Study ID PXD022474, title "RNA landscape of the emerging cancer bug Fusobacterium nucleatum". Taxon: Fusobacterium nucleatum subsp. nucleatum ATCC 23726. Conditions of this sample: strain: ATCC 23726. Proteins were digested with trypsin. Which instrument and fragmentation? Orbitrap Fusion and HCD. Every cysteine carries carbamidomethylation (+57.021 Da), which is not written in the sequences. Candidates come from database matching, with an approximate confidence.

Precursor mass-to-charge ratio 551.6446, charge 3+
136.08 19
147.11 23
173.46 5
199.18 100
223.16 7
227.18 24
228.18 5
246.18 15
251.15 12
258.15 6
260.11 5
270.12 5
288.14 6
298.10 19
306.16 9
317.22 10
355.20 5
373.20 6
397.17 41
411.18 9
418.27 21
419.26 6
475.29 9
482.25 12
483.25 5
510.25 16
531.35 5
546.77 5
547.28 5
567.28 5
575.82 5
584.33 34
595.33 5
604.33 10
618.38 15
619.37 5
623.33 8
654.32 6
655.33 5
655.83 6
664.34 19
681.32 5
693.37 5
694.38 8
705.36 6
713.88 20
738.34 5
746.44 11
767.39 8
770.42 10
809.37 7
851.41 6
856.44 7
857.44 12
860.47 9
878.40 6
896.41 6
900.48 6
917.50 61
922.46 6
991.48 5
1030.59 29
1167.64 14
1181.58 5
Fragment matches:
y1+ 147.11
a2+ 199.18
HL-CO internal 223.16
b2+ 227.18
y2+ 246.18
HL internal 251.15
VC internal 260.11
CH internal 298.10
y3+ 317.22
VCH internal 397.17
CHL internal 411.18
y4+ 418.27
IVCH internal 510.25
y5+ 531.35
y12-NH3++ 575.82
y12++ 584.33
y6+ 618.38
b5+ 623.33
y13-H2O++ 655.33
y13-NH3++ 655.83
y13++ 664.34
y14-NH3++ 705.36
y14++ 713.88
y8+ 746.44
y15++ 770.42
y10-NH3+ 900.48
y10+ 917.50
y11+ 1030.59
y12+ 1167.64
Call: IIVCHLGNGASITAVK
Confidence: 99%
Other contenders: n/a
Chemical formula: C72H125N21O21S
Calculated mass: 1651.9080 Da
Backbone bonds with an ion: 13 of 15
From protein: Acetate kinase (ackA, Q8RED7)
Taxon: Fusobacterium nucleatum